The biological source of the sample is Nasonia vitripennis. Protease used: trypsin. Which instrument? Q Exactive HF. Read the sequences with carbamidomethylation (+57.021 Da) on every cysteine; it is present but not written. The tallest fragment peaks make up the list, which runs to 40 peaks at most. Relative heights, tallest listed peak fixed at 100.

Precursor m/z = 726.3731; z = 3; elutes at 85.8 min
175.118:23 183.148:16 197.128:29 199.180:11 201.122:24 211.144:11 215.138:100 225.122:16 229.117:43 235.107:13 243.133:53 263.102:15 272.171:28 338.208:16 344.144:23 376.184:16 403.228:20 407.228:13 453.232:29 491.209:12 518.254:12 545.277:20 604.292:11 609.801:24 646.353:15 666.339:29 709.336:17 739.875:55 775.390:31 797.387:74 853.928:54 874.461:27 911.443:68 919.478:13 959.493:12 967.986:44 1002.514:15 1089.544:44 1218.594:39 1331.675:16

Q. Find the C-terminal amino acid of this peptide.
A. Arginine (R).

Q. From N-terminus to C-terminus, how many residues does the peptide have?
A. Length: 18 residues.

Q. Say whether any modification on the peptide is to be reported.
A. Negative.

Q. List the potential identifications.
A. ELLDLDFLESQVEKDVER
Estimated confidence: 0.99

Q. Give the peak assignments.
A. 175.118 = y1, 403.228 = y3, 518.254 = y4, 646.353 = y5, 775.390 = y6, 874.461 = y7, 1002.514 = y8, 1089.544 = y9, 545.277 = y9^2, 1218.594 = y10, 609.801 = y10^2, 1331.675 = y11, 666.339 = y11^2, 739.875 = y12^2, 797.387 = y13^2, 853.928 = y14^2, 911.443 = y15^2, 967.986 = y16^2, 243.133 = b2, 959.493 = b8, 225.122 = b2-H2O, 338.208 = b3-H2O, 453.232 = b4-H2O, 215.138 = a2, 201.122 = int LD-CO, 229.117 = int LD, 235.107 = int DF-CO, 263.102 = int DF, 344.144 = int DLD, 376.184 = int LDF, 491.209 = int DLDF

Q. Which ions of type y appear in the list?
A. y1, y3, y4, y5, y6, y7, y8, y9, y10, y11, y12, y13, y14, y15 and y16.

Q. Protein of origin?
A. Protein odr-4 homolog (100121663, A0A7M7LJK0), residues 389 to 406.

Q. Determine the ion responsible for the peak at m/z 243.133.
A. m/z 243.133 = b2; the first 2 residues (EL), charge 1+.

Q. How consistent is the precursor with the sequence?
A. Calculated m/z: 726.3706; error: +3.5 ppm.